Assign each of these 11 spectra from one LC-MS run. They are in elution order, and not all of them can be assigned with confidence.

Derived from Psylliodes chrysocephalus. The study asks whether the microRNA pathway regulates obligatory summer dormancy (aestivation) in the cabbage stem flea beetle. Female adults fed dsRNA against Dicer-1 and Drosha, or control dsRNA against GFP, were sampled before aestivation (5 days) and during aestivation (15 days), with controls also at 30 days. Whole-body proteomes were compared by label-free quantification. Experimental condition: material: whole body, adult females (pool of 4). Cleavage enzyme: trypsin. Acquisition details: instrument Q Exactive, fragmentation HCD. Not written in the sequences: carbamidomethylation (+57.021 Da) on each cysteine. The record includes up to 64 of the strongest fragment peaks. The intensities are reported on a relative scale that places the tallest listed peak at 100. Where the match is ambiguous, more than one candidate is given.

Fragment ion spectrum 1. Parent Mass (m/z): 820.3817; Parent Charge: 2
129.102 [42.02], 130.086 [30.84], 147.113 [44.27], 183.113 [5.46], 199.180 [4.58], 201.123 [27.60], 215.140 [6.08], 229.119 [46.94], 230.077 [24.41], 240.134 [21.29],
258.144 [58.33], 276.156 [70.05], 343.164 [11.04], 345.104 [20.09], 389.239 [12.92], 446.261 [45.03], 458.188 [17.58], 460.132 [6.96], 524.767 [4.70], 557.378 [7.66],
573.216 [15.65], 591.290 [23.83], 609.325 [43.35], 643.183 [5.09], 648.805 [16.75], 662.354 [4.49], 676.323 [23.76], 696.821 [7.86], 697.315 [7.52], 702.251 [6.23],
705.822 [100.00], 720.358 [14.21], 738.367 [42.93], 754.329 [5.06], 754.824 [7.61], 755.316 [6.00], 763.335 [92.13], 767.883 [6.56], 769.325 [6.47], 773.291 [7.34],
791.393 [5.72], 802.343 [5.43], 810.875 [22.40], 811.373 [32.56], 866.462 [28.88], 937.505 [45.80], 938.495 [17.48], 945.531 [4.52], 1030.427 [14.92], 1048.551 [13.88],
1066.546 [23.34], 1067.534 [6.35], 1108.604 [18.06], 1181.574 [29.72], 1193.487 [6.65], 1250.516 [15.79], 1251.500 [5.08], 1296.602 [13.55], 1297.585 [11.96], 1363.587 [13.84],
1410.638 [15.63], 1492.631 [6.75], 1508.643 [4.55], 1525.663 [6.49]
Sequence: IDNDDEAKEYGIEK selected as M+1 (99%)
Mods: none | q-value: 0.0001
Ion assignments: 147.113 y1+ | 276.156 y2+ | 389.239 y3+ | 446.261 y4+ | 609.325 y5+ | 738.367 y6+ | 866.462 y7+ | 937.505 y8+ | 1066.546 y9+ | 1181.574 y10+ | 591.290 y10++ | 1296.602 y11+ | 648.805 y11++ | 1410.638 y12+ | 705.822 y12++ | 1525.663 y13+ | 763.335 y13++ | 229.119 b2+ | 343.164 b3+ | 458.188 b4+ | 573.216 b5+ | 702.251 b6+ | 773.291 b7+ | 1030.427 b9+ | 1193.487 b10+ | 1250.516 b11+ | 1363.587 b12+ | 1492.631 b13+ | 129.102 y1-H2O+ | 130.086 y1-NH3+ | 258.144 y2-H2O+ | 720.358 y6-H2O+ | 524.767 y9-H2O++ | 696.821 y12-H2O++ | 697.315 y12-NH3++ | 1508.643 y13-NH3+ | 754.329 y13-H2O++ | 754.824 y13-NH3++ | 201.123 a2+ | 810.875 precursor-H2O++ | 811.373 precursor-NH3++ | 230.077 int DN | 345.104 int DND | 460.132 int DNDD

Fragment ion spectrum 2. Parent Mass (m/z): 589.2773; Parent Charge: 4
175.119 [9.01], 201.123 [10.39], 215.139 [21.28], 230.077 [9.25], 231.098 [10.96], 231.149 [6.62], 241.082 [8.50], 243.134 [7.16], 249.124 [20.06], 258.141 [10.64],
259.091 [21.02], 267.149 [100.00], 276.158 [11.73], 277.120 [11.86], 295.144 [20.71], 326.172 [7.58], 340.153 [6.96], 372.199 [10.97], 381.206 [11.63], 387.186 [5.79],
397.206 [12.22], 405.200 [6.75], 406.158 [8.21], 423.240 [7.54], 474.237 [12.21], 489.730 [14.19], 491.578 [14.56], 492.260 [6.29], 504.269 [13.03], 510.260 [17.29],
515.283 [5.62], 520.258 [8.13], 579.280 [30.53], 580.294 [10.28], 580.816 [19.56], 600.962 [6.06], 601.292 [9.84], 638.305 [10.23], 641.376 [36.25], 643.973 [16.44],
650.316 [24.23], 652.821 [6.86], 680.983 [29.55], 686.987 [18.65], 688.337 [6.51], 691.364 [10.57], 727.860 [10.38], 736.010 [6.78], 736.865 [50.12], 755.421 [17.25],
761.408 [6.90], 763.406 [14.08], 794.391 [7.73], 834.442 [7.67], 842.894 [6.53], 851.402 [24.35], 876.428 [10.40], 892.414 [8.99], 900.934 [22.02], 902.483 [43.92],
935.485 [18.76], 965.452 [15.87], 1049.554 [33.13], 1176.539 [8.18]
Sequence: FFEEVNDPAKNDADEKVEEK selected as M+1 (99%)
Mods: none | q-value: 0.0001
Ion assignments: 276.158 y2+ | 405.200 y3+ | 504.269 y4+ | 761.408 y6+ | 381.206 y6++ | 876.428 y7+ | 474.237 y8++ | 1176.539 y10+ | 652.821 y11++ | 688.337 y12++ | 736.865 y13++ | 491.578 y13+++ | 851.402 y15++ | 900.934 y16++ | 600.962 y16+++ | 965.452 y17++ | 643.973 y17+++ | 686.987 y18+++ | 736.010 y19+++ | 295.144 b2+ | 258.141 y2-H2O+ | 387.186 y3-H2O+ | 372.199 y6-H2O++ | 727.860 y13-H2O++ | 842.894 y15-NH3++ | 892.414 y16-NH3++ | 267.149 a2+ | 230.077 int ND | 231.098 int EE-CO | 241.082 int EE-H2O | 249.124 int FE-CO | 259.091 int EE | 277.120 int FE | 406.158 int FEE | 601.292 y16+++ M+1

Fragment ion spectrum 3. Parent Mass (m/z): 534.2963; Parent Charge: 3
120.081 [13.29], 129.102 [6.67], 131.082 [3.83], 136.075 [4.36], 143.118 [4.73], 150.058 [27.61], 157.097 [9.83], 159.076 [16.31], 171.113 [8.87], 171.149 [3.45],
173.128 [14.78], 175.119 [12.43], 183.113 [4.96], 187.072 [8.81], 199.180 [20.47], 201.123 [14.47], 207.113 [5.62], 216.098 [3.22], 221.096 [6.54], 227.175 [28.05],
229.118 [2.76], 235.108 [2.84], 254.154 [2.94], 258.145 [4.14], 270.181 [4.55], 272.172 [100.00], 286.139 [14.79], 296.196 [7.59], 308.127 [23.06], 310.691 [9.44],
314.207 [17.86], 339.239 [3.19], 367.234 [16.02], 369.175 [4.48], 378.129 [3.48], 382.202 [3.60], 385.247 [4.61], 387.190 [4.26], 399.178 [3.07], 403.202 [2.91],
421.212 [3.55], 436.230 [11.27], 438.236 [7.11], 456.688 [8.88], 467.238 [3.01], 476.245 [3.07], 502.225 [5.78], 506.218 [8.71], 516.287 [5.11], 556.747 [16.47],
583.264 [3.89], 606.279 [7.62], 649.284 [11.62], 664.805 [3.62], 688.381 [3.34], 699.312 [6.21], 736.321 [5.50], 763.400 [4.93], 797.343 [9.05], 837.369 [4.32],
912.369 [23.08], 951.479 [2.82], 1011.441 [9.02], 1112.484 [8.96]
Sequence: VAVVTGGASGIGLHYAK selected as M+1 (30%)
Ion assignments: 688.381 y6+ | 171.113 b2+ | 270.181 b3+ | 129.102 y1-H2O+ | 201.123 y2-NH3+ | 143.118 a2+ | 136.075 imm Y

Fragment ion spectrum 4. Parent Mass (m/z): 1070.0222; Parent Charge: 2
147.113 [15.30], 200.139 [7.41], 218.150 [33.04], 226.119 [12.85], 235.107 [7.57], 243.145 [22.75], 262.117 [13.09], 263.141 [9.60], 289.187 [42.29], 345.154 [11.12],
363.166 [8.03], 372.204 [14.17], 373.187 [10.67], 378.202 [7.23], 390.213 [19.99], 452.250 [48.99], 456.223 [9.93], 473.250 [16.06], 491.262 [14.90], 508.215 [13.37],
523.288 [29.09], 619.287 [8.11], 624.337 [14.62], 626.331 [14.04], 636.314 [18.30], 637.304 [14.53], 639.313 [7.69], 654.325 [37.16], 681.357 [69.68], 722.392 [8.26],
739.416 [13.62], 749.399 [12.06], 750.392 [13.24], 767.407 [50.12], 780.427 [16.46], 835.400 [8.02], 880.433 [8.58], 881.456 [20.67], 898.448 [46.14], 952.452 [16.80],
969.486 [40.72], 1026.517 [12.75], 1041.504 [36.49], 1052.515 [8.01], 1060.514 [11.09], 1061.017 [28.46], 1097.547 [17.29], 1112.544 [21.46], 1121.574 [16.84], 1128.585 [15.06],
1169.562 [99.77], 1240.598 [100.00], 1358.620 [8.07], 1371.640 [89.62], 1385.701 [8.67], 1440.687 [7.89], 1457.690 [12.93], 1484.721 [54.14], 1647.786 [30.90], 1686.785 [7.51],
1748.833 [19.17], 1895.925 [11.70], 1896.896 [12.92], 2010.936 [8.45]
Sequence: KNFTYLMAGACTVGTAYAAK selected as M+1 (99%)
Mods: only the fixed ones | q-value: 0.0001
Ion assignments: 147.113 y1+ | 218.150 y2+ | 289.187 y3+ | 452.250 y4+ | 523.288 y5+ | 624.337 y6+ | 681.357 y7+ | 780.427 y8+ | 1041.504 y10+ | 1112.544 y11+ | 1169.562 y12+ | 1240.598 y13+ | 1371.640 y14+ | 1484.721 y15+ | 1647.786 y16+ | 1748.833 y17+ | 243.145 b2+ | 390.213 b3+ | 491.262 b4+ | 654.325 b5+ | 767.407 b6+ | 898.448 b7+ | 969.486 b8+ | 1097.547 b10+ | 1358.620 b12+ | 1457.690 b13+ | 1686.785 b16+ | 200.139 y2-H2O+ | 226.119 b2-NH3+ | 372.204 b3-H2O+ | 373.187 b3-NH3+ | 473.250 b4-H2O+ | 636.314 b5-H2O+ | 637.304 b5-NH3+ | 749.399 b6-H2O+ | 880.433 b7-H2O+ | 952.452 b8-NH3+ | 626.331 a5+ | 739.416 a6+ | 1060.514 precursor-H2O++ | 1061.017 precursor-NH3++ | 235.107 int AY | 262.117 int NF | 345.154 int NFT-H2O | 363.166 int NFT | 378.202 int TYL

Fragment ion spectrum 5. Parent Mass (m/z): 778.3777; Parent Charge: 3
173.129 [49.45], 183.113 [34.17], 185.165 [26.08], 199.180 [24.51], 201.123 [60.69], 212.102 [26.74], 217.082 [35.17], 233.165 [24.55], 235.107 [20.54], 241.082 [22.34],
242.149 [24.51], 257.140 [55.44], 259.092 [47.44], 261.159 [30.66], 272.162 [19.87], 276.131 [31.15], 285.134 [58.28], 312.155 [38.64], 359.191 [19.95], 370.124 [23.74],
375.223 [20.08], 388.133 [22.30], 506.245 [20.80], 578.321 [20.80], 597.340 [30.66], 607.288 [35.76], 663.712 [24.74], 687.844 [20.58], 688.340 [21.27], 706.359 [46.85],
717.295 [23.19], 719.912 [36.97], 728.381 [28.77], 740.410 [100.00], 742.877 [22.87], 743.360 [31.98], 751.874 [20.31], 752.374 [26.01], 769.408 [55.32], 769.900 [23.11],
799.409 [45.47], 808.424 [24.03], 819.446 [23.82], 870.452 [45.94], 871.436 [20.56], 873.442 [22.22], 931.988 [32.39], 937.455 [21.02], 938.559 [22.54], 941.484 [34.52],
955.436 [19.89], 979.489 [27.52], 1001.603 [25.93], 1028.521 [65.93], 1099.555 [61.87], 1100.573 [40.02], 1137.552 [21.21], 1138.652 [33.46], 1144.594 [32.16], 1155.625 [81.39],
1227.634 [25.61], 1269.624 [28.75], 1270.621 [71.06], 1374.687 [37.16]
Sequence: LSEEEEIQFQASAAAMHEALK selected as M+1 (99%)
Mods: none | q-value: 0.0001
Ion assignments: 597.340 y5+ | 728.381 y6+ | 799.409 y7+ | 870.452 y8+ | 941.484 y9+ | 1028.521 y10+ | 1099.555 y11+ | 1227.634 y12+ | 1374.687 y13+ | 687.844 y13++ | 751.874 y14++ | 808.424 y15++ | 937.455 y17++ | 201.123 b2+ | 717.295 b6+ | 506.245 y10-NH3++ | 742.877 y14-H2O++ | 743.360 y14-NH3++ | 183.113 b2-H2O+ | 312.155 b3-H2O+ | 173.129 a2+ | 370.124 int EEE-H2O | 388.133 int EEE | 688.340 y13++ M+1 | 752.374 y14++ M+1

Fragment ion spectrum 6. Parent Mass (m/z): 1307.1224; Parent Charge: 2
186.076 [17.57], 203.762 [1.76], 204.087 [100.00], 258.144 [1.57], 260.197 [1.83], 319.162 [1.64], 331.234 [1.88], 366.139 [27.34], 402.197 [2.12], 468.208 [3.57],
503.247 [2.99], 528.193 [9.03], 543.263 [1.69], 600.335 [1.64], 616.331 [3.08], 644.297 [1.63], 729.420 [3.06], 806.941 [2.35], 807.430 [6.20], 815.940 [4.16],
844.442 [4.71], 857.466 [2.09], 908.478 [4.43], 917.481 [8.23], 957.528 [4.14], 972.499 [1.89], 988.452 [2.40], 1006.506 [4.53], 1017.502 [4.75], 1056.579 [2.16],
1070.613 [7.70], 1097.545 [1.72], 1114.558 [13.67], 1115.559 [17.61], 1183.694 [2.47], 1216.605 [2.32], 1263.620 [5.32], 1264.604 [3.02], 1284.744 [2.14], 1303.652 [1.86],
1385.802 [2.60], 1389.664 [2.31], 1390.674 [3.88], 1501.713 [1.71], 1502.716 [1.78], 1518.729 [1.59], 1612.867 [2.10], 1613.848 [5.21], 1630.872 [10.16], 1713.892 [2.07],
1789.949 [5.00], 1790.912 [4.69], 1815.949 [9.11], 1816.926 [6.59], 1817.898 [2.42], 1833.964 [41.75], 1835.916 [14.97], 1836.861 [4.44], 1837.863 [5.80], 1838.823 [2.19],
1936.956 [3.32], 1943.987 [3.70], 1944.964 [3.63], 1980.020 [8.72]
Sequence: SIGICMIGNFQ(deam)SSTPPSNQMEALK selected as M+2 (40%); or SIGICMIGN(deam)FQSSTPPSNQMEALK selected as M+2 (30%); or SIGICMIGNFQSSTPPSNQMEALK selected as M+3 (5%)
Deamidation and a 13C precursor both add about 1 Da.
Ion assignments for the leading candidate: 260.197 y2+ | 331.234 y3+ | 1017.502 y9+ | 1114.558 y10+ | 1389.664 y13+ | 1518.729 y14+ | 1836.861 y17+ | 258.144 b3+ | 1097.545 y10-NH3+ | 644.297 b6-H2O+ | 1115.559 y10+ M+1 | 1390.674 y13+ M+1 | 1837.863 y17+ M+1

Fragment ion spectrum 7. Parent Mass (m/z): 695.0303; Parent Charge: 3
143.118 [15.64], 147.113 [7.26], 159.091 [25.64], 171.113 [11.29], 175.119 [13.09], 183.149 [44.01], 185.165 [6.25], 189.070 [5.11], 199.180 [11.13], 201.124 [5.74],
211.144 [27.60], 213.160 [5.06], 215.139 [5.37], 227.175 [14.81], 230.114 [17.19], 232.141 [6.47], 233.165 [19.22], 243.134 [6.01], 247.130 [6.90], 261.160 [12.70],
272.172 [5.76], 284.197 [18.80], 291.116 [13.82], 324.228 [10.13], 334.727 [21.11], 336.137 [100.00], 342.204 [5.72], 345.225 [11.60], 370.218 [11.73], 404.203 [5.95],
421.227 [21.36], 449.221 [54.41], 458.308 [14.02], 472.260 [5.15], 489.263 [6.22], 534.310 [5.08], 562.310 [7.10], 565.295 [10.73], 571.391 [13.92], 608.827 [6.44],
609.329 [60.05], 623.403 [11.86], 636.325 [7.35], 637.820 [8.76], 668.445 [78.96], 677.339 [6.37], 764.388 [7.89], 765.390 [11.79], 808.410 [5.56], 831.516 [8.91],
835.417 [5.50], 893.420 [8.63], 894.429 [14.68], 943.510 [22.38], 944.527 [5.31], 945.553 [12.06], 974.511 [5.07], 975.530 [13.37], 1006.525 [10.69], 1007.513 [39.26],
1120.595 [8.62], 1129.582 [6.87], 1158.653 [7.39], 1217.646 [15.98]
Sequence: LGLVAEGCSSYNYPLILGR selected as M+1 (99%)
Mods: only the fixed ones | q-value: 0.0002
Ion assignments: 175.119 y1+ | 232.141 y2+ | 345.225 y3+ | 458.308 y4+ | 571.391 y5+ | 668.445 y6+ | 334.727 y6++ | 831.516 y7+ | 945.553 y8+ | 171.113 b2+ | 284.197 b3+ | 143.118 a2+ | 324.228 int PLI

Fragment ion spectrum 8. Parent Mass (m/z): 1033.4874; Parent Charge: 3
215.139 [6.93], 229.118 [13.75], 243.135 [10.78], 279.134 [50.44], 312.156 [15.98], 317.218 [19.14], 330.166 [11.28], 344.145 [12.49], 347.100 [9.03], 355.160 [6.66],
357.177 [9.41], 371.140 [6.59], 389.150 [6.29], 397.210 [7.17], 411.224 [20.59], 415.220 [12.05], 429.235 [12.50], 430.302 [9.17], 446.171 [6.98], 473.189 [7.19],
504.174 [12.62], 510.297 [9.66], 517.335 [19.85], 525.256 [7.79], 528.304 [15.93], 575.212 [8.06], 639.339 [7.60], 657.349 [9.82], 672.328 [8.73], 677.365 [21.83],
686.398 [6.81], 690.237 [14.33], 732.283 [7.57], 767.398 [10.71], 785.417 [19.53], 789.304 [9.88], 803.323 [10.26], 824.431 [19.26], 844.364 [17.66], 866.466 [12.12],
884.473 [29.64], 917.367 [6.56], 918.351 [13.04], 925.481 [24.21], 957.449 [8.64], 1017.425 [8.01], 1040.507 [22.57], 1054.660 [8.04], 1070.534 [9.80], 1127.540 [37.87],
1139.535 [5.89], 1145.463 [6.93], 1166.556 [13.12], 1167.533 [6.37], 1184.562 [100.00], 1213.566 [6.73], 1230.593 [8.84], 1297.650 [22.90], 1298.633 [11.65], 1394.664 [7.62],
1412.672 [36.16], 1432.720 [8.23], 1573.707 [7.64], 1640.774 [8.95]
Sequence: no confident match

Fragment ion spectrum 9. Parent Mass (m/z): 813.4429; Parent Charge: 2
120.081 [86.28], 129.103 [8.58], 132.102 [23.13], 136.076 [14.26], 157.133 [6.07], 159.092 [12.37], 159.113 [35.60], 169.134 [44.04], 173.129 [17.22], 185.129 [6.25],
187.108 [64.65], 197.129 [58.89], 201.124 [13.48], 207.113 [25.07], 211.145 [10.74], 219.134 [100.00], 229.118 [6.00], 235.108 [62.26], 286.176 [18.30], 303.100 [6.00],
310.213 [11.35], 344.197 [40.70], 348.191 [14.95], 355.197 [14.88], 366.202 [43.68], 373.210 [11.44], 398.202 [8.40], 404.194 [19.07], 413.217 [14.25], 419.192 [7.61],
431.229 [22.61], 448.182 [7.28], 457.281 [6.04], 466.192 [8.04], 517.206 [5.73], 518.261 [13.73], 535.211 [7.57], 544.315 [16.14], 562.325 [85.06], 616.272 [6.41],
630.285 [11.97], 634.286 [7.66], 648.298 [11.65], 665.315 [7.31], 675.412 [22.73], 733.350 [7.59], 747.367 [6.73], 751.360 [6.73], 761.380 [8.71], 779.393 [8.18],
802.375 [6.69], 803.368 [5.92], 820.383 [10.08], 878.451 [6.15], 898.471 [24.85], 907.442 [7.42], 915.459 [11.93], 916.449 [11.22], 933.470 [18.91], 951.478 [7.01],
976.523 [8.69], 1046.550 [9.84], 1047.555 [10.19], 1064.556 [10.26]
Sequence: SVVSYNTSILPVFSL (99%)
Mods: none | Mass error: +0.0 ppm | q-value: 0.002 | Peptide ends: one end was not made by the enzyme
Ion assignments: 132.102 y1+ | 219.134 y2+ | 366.202 y3+ | 562.325 y5+ | 675.412 y6+ | 187.108 b2+ | 286.176 b3+ | 373.210 b4+ | 751.360 b7+ | 951.478 b9+ | 1064.556 b10+ | 201.124 y2-H2O+ | 348.191 y3-H2O+ | 544.315 y5-H2O+ | 355.197 b4-H2O+ | 518.261 b5-H2O+ | 733.350 b7-H2O+ | 820.383 b8-H2O+ | 933.470 b9-H2O+ | 1046.550 b10-H2O+ | 159.113 a2+ | 169.134 int PV-CO | 197.129 int PV | 207.113 int FS-CO | 211.145 int LP | 235.108 int FS | 310.213 int LPV | 344.197 int PVF | 431.229 int PVFS | 457.281 int LPVF | 466.192 int SYNT | 120.081 imm F | 136.076 imm Y | 1047.555 b10-H2O+ M+1

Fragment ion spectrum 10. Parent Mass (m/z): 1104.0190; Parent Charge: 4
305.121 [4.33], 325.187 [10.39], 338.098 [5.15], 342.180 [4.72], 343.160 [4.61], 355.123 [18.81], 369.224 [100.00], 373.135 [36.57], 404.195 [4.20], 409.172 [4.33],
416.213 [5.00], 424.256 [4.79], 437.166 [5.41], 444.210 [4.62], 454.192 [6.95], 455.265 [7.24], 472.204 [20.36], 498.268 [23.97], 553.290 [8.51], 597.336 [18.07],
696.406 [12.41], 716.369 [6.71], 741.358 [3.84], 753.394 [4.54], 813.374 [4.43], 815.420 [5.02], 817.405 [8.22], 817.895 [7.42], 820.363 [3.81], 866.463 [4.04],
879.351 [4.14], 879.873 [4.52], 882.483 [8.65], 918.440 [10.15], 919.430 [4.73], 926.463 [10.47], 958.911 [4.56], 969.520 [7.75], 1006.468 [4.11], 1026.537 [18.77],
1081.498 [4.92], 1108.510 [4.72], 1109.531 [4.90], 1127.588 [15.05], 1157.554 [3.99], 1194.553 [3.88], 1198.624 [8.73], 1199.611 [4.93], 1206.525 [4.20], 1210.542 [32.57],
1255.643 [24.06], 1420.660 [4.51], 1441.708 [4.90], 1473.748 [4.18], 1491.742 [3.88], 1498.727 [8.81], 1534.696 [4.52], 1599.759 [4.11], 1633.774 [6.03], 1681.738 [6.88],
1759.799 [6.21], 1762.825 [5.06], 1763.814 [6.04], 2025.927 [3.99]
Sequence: ENEVPPFLSFNDYEPIN(deam)VEYVGVCTGWGATGSWVVEPPR selected as M+1 (65%); or ENEVPPFLSFNDYEPINVEYVGVCTGWGATGSWVVEPPR selected as M+2 (20%)
Deamidation and a 13C precursor both add about 1 Da.
Ion assignments for the leading candidate: 369.224 y3+ | 498.268 y4+ | 597.336 y5+ | 696.406 y6+ | 882.483 y7+ | 969.520 y8+ | 1026.537 y9+ | 1127.588 y10+ | 1198.624 y11+ | 1255.643 y12+ | 1441.708 y13+ | 373.135 b3+ | 472.204 b4+ | 813.374 b7+ | 926.463 b8+ | 1681.738 b14+ | 741.358 y14-NH3++ | 355.123 b3-H2O+ | 454.192 b4-H2O+ | 1534.696 b13-H2O+ | 444.210 a4+ | 342.180 int PPF | 343.160 int NEV | 455.265 int PPFL

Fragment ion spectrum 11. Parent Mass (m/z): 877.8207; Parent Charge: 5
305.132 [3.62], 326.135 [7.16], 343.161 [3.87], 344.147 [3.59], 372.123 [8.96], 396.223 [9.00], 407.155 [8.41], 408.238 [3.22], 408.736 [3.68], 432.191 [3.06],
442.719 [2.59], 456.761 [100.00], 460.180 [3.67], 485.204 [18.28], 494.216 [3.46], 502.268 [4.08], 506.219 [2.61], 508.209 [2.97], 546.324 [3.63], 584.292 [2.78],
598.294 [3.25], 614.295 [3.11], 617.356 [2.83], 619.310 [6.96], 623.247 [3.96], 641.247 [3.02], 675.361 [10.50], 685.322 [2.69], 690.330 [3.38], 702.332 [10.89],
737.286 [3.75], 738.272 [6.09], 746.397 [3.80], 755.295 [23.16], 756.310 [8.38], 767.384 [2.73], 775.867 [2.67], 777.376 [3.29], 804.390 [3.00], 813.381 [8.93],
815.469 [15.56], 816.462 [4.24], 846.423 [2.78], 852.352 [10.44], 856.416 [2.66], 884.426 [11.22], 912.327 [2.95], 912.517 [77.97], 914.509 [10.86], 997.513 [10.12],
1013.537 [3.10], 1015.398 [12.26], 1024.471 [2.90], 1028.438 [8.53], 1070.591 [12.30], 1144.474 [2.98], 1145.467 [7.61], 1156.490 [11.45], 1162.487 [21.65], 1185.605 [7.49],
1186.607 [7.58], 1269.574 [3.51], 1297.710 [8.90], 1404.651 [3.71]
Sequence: EGQYYNPYFPGGAISMAQALYNEVIEYQDGTPPTASQIAK selected as M+3 (85%)
Mods: none | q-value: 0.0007
Ion assignments: 546.324 y5+ | 617.356 y6+ | 815.469 y8+ | 408.238 y8++ | 912.517 y9+ | 456.761 y9++ | 1070.591 y11+ | 1185.605 y12+ | 641.247 b5+ | 755.295 b6+ | 852.352 b7+ | 1015.398 b8+ | 1162.487 b9+ | 584.292 y12-H2O++ | 1404.651 y26-NH3++ | 460.180 b4-H2O+ | 623.247 b5-H2O+ | 737.286 b6-H2O+ | 738.272 b6-NH3+ | 1144.474 b9-H2O+ | 1145.467 b9-NH3+ | 343.161 int NEV | 396.223 int PGGAI | 407.155 int YNE | 408.736 y8++ M+1 | 1186.607 y12+ M+1